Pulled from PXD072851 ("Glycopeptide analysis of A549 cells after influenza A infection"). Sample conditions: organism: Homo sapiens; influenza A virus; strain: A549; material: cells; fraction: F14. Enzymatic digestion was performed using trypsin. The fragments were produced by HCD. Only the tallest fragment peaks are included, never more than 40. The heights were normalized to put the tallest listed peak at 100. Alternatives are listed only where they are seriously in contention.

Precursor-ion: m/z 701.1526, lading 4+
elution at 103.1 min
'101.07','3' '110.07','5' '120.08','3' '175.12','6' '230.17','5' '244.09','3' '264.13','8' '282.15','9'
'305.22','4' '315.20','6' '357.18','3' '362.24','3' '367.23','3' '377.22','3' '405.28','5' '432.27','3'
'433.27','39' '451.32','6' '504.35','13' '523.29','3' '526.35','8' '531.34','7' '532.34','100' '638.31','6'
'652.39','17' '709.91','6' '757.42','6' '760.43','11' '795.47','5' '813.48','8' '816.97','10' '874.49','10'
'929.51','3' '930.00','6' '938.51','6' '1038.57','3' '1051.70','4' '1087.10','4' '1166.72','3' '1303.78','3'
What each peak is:
175.12 y1+
1051.70 y6+
526.35 y6++
1166.72 y7+
1303.78 y8+
652.39 y8++
709.91 y9++
760.43 y10++
816.97 y11++
874.49 y12++
938.51 y13++
1038.57 y15++
1087.10 y16++
757.42 y17+++
362.24 b1+
433.27 b2+
532.34 b3+
813.48 b6+
929.51 y13-H2O++
930.00 y13-NH3++
795.47 b6-H2O+
405.28 a2+
504.35 a3+
244.09 internal QD
264.13 internal PPS-H2O
282.15 internal PPS
357.18 internal IQD
523.29 internal PPSIQ
638.31 internal PPSIQD
101.07 Q immonium
110.07 H immonium
120.08 F immonium
305.22 tag ion
Sequence: [TMTpro]-GAVPPSIQDLTDHDLFAIK[TMTpro]R (secure, 99%)
Molecular formula: C114[13C]14H207N29[15N]4O36; Monoisotopic mass: 2800.5733 Da; Share of listed intensity explained: 91%; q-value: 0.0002; Protein match: Splicing factor, arginine/serine-rich 19 (SCAF1, Q9H7N4); Taxon: Homo sapiens; Order taken from the database: L15-K19